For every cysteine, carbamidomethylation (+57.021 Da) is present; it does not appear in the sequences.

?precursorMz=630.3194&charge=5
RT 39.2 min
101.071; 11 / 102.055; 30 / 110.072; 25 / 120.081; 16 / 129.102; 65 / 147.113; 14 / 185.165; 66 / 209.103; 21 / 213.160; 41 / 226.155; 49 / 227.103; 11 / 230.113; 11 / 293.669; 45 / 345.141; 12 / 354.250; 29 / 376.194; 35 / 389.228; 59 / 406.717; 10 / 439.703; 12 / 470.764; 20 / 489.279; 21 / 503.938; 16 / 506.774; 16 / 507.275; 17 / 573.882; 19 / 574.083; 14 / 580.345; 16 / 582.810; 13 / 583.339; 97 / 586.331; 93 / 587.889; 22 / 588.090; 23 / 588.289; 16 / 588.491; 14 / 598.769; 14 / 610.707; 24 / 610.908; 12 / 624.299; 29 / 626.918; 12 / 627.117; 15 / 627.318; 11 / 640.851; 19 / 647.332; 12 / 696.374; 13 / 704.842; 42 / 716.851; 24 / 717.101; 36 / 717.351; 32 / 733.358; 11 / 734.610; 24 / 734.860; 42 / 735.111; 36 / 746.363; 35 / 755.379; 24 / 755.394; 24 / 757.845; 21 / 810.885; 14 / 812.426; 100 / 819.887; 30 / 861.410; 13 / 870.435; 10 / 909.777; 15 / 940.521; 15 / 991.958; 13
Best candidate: VLAHFRPVEDEDTETQDPKKPEPLNSR, near certain
Modified residues: none
Molecular formula: C136H215N39O47
Monoisotopic mass: 3146.5633 Da
Explained intensity: 70%
Protein: Calcineurin B homologous protein 2 (CHP2, O43745)
Protein positions: 86-112
Organism: Homo sapiens
Observed mass: 3146.561 Da
Residues whose order the peaks leave open: V1-L2, A3-H4, F5-D10, T13-E14, T15-Q16, P18-K19, P21-E22, N25-R27
Peak annotations:
812.426 → y(7)
583.339 → y(10)++
586.331 → y(5)
185.165 → a(2)
389.228 → y(10)+++
226.155 → internal-PK
293.669 → y(5)++
704.842 → b(12)++
213.160 → b(2)
746.363 → b(13)-H2O++
376.194 → y(3)
102.055 → E immonium
819.887 → b(14)++
354.250 → internal-PKK
110.072 → H immonium
588.090 → y(25)^5 iso1
587.889 → y(25)^5
209.103 → internal-AH
489.279 → y(4)
470.764 → y(8)++
640.851 → y(11)++
120.081 → F immonium
588.289 → y(25)^5 iso2
503.938 → y(13)+++
580.345 → internal-PKKPE
940.521 → y(8)
909.777 → y(23)+++
627.117 → precursor-NH3^5 iso1
588.491 → y(25)^5 iso3
810.885 → b(14)-H2O++
696.374 → y(12)-NH3++
582.810 → b(10)++
991.958 → b(17)++
861.410 → b(15)-H2O++
626.918 → precursor-NH3^5
345.141 → internal-TQD
647.332 → b(11)++
101.071 → Q immonium
227.103 → internal-PE
230.113 → internal-TQ
627.318 → precursor-NH3^5 iso2
406.717 → y(7)++

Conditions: The analysed material came from Homo sapiens. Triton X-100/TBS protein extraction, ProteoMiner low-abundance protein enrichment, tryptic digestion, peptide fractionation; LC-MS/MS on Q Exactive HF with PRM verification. Recorded for this sample: material: bladder tissue; method: LC-MS/MS, Q Exactive HF. Proteins were proteolysed with trypsin. Ion dissociation was performed by HCD.